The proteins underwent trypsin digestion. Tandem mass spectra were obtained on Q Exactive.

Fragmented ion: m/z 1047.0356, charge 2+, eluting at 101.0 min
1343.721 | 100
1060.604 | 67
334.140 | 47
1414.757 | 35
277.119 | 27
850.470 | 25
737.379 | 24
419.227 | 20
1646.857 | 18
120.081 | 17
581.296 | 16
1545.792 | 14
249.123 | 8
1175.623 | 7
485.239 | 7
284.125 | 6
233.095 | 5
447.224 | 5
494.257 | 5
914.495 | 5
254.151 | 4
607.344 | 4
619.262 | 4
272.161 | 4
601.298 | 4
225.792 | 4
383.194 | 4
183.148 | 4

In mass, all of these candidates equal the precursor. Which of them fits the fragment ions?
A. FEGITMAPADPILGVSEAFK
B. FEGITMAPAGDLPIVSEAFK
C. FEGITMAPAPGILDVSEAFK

Answer: A (FEGITMAPADPILGVSEAFK).

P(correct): 99%
Labelled peaks:
1343.72	y13
1060.60	y10
334.14	b3
1414.76	y14
277.12	b2
850.47	y8
737.38	y7
419.23	a4
1646.86	y16
120.08	imm. F
581.30	y5
1545.79	y15
249.12	a2
1175.62	y11
284.13	int. PAD
233.10	int. TM
447.22	b4
494.26	y4
254.15	int. GIT-H2O
607.34	int. PADPIL
272.16	int. GIT